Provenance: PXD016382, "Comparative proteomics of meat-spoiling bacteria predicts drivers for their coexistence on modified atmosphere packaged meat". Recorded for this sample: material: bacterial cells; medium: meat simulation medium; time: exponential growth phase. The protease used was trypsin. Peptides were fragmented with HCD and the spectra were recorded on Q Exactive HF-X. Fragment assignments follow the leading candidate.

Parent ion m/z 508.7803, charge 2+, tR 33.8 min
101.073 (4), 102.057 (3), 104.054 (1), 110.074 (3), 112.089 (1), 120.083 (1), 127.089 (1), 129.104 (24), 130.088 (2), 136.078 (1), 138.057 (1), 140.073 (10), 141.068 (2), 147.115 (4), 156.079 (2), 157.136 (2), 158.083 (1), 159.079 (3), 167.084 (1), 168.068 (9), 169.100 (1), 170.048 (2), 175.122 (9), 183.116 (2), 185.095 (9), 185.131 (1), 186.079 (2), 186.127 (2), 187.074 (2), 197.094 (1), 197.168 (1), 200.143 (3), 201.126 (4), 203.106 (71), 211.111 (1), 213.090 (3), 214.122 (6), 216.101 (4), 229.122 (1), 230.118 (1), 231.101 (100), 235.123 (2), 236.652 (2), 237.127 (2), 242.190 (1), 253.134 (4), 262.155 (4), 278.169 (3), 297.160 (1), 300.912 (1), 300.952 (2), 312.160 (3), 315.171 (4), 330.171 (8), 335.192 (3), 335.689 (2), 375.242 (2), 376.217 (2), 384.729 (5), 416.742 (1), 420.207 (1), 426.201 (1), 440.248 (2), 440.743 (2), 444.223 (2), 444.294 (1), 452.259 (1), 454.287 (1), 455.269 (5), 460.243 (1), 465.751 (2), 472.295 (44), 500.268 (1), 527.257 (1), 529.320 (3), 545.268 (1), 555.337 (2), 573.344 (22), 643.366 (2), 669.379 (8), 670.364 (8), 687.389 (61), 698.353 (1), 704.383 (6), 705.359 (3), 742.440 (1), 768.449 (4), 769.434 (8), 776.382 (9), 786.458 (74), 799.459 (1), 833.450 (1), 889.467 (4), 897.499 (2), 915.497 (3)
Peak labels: {"y1 +R": 175.122, "y2 +S": 262.155, "y3 +L": 375.242, "y4 +P": 472.295, "y4 2+": 236.652, "y5 +T": 573.344, "y6 +N": 687.389, "y7 +V": 786.458, "y8 +E": 915.497, "b2 +TE": 231.101, "b3 +V": 330.171, "b5 +NT": 545.268, "y4-H2O": 454.287, "y4-NH3": 455.269, "y5-H2O": 555.337, "y5-H2O 2+": 278.169, "y6-H2O": 669.379, "y6-NH3": 670.364, "y6-H2O 2+": 335.192, "y6-NH3 2+": 335.689, "y7-H2O": 768.449, "y7-NH3": 769.434, "y7-H2O 2+": 384.729, "y8-H2O": 897.499, "b2-H2O": 213.090, "b3-H2O": 312.160, "b4-H2O": 426.201, "b5-H2O": 527.257, "a2": 203.106, "precursor-NH3 2+": 500.268, "int LS-H2O": 183.116, "int VN-CO": 186.127, "int LS": 201.126, "int EV-H2O": 211.111, "int VN": 214.122, "int NT": 216.101, "int EV": 229.122, "int VNT-H2O": 297.160, "int VNT": 315.171, "imm E": 102.057, "imm R-NH3": 112.089}
Proposed peptide: TEVNTPLSR
How sure: firm
Also possible: none found
Formula: C42H73N13O16; Monoisotopic mass: 1015.5298 Da; Bonds covered: 8 of 8; Source protein: Valine--tRNA ligase (valS, A0A291C1F8); Precursor neutral mass: 1015.546 Da; Order not shown by the fragments: none